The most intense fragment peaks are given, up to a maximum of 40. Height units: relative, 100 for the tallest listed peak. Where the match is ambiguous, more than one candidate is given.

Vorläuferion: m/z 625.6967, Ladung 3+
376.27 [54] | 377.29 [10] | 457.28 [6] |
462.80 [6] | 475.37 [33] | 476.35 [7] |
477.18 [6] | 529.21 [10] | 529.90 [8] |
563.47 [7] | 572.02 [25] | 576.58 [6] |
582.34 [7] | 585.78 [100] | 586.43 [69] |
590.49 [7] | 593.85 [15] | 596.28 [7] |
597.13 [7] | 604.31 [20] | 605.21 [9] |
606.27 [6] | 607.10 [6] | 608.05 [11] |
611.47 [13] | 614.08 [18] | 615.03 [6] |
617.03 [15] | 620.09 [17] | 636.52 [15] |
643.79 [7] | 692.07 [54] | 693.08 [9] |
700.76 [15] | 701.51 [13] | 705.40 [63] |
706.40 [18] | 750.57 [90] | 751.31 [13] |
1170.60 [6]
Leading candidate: (+229.16)-NLPEIM(+15.99)NITEVK(+229.16) (confidence 99%)
PTMs: a TMT 6/10/11-plex tag on the N-terminus, oxidation on M6 and a TMT 6/10/11-plex tag on K12; Molecular formula: C77[13C]8H145N17[15N]2O25S; Share of listed intensity explained: 65%; Backbone bonds with an ion: 6 of 11; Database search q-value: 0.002; Protein: EKC/KEOPS complex subunit TPRKB (TPRKB, Q9Y3C4); Residues: 135-146; Observed mass: 1874.068 Da
Explained peaks:
b_8++ 585.78
b_11++ 750.57
y_4 705.40
b_10-H2O++ 692.07
y_1 376.27
y_2 475.37
y_3 604.31
y_4 iso1 706.40
precursor-H2O+++ 620.09
b_9++ 636.52
b_10++ or y_10-H2O++ 700.76
y_1 iso1 377.29
b_7++ 529.21
y_3 iso1 605.21
y_8++ 597.13
y_2 iso1 476.35
b_8 1170.60

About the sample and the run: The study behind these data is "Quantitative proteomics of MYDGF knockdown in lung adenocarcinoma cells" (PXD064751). Species: Homo sapiens. Protein digestion was performed with trypsin. Which instrument and fragmentation? Orbitrap Fusion Lumos and CID. MS2 resolution: low (0.5 m/z tolerance).